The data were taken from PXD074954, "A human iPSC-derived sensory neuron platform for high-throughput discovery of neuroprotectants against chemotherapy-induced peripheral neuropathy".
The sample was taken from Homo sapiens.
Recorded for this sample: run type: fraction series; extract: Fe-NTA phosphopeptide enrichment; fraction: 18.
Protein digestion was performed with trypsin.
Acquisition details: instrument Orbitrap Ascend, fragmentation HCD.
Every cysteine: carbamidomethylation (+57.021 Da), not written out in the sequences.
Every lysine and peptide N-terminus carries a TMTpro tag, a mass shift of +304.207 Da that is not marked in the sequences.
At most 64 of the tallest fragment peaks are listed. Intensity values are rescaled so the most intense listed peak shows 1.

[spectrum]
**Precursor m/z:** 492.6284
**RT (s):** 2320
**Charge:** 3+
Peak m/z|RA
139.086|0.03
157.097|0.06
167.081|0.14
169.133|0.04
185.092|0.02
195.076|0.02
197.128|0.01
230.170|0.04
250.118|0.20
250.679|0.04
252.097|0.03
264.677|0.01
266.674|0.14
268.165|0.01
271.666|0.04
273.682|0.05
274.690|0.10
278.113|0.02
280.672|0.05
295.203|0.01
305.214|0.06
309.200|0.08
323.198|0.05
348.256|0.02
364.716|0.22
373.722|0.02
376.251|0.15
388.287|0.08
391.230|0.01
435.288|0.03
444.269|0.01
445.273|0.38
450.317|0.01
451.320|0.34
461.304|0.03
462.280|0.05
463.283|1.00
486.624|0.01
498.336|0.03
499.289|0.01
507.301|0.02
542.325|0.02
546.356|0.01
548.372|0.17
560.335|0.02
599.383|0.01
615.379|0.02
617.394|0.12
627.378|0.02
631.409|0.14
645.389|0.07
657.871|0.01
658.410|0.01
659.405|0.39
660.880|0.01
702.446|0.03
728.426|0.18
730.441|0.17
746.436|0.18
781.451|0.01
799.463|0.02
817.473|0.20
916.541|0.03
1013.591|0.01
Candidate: ASPVAES(-h2o)PK
Confidence: 90%
Mods: dehydration on S7 | Molecular formula: C54[13C]14H112N12[15N]4O19 | Theoretical neutral mass: 1474.8641 Da | Mass error: -0.5 ppm | Share of listed intensity explained: 80% | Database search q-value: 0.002 | Protein: Polyhomeotic-like protein 1 (PHC1, P78364) | Residues: 663-671 | Species: Homo sapiens | Order taken from the database: none
Assigned peaks:
- internal-S(-h2o)P-CO, 139.086
- internal-SP-CO, 157.097
- internal-S(-h2o)P, 167.081
- internal-PV-CO, 169.133
- internal-SP, 185.092
- internal-PV, 197.128
- internal-PVA, 268.165
- y2++, 274.690
- whole tag, 305.214
- y3++, 309.200
- a1+, 348.256
- y4-H2O++, 364.716
- y4++, 373.722
- b1+, 376.251
- a2+, 435.288
- b2-H2O+, 445.273
- y1+, 451.320
- b2+, 463.283
- prec-H2O+++, 486.624
- y7++, 507.301
- b3-H2O+, 542.325
- y2+, 548.372
- b3+, 560.335
- y3-H2O+, 599.383
- y3+, 617.394
- a4+, 631.409
- b4+, 659.405
- a5+, 702.446
- y4-H2O+, 728.426
- b5+, 730.441
- y4+, 746.436
- y5-H2O+, 799.463
- y5+, 817.473
- y6+, 916.541
- y7+, 1013.591